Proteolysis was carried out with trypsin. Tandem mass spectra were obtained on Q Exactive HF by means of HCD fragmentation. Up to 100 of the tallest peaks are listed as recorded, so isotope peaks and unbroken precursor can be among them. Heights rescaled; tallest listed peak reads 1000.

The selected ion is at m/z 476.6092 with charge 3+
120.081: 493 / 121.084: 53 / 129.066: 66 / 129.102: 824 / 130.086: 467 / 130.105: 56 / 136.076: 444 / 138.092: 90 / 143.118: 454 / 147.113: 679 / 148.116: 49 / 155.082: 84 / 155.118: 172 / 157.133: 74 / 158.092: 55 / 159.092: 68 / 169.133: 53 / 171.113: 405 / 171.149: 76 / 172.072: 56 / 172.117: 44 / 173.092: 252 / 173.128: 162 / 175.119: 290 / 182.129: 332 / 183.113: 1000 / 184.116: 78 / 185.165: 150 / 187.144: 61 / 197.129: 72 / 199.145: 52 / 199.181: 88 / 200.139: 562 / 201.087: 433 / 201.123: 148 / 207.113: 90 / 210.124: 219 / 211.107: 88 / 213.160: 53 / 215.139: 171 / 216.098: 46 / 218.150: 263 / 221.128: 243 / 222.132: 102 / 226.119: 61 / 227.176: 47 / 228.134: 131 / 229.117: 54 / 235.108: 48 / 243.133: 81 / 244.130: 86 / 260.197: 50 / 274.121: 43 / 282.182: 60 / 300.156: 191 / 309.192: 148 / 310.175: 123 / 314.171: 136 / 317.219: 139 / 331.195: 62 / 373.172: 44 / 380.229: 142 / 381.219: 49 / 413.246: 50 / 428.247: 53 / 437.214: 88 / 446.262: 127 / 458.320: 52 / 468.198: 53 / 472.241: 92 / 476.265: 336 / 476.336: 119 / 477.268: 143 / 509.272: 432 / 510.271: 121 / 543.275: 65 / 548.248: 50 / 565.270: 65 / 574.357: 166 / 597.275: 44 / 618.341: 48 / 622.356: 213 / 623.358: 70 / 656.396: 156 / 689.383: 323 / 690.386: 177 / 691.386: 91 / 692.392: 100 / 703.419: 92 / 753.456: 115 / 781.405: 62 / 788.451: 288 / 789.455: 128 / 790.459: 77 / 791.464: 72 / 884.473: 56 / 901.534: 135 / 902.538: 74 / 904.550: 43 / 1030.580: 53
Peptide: QVVAELVDKEVAK, probability 0.99
Formula: C63H110N16O21 | Theoretical neutral mass: 1426.8031 Da | Precursor error: +1.8 ppm | Backbone bonds with an ion: 10 of 12 | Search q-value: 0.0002 | Order taken from the database: Q1-V2, V3-A4
Ions assigned:
y1-18 129.102
y1-17 130.086
y1-18 M+1 130.105
y1 147.113
y1 M+1 148.116
a2 200.139
y2-17 201.123
b2-18 210.124
b2-17 211.107
y2 218.150
b2 228.134
int VAE 300.156
b3-18 309.192
b3-17 310.175
int AEL 314.171
y3 317.219
int DKE 373.172
b4-18 380.229
y4-18 428.247
y4 446.262
int VDKE 472.241
b5-18 509.272
b5-18 M+1 510.271
y5 574.357
b6-18 622.356
b6-18 M+1 623.358
y6 689.383
y6 M+1 690.386
y6 M+2 691.386
y7 788.451
y7 M+1 789.455
y7 M+2 790.459
y7 M+3 791.464
y8 901.534
y8 M+1 902.538
y9 1030.580